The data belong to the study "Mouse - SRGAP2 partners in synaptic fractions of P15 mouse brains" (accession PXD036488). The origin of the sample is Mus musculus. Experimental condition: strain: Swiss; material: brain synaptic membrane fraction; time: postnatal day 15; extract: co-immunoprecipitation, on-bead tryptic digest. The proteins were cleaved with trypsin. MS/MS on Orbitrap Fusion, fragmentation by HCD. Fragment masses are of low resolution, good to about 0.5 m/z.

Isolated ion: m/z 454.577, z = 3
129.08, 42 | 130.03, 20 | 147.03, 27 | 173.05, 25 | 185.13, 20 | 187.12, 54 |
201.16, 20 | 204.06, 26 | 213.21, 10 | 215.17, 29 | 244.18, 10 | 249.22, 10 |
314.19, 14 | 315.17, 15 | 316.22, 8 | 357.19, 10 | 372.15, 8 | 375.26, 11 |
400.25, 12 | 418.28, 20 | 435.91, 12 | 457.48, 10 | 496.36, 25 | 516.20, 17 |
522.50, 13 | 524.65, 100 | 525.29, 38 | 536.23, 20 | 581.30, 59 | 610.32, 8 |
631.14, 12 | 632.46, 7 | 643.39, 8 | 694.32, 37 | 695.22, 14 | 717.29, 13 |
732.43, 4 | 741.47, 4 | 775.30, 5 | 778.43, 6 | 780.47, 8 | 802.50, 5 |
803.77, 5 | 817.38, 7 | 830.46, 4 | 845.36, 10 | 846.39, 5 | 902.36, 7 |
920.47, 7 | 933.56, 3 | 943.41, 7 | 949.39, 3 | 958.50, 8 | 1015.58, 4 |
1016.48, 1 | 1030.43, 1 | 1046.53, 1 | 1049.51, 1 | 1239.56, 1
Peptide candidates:
  EALGGRELGFQGK 99%
Modified residues: none | Monoisotopic mass: 1360.7099 Da | Share of listed intensity explained: 50% | Cleavages seen: 9 of 12 | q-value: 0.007 | From protein: Microtubule-associated protein 1A (Map1a, Q9QYR6) | Position in protein: 696-708 | Observed mass: 1360.709 Da | Residues the ladder does not order: E1-A2, G5-R6, G9-F10
Matched peaks: y1 at 147.03, y2 at 204.06, y5 at 536.23, y7 at 778.43, y9 2+ at 496.36, y10 2+ at 524.65, y11 2+ at 581.30, b2 at 201.16, b7 2+ at 357.19, b10 at 1030.43, y1-H2O at 129.08, y2-NH3 at 187.12, y3-NH3 at 315.17, a2 at 173.05, b3 or y3-H2O at 314.19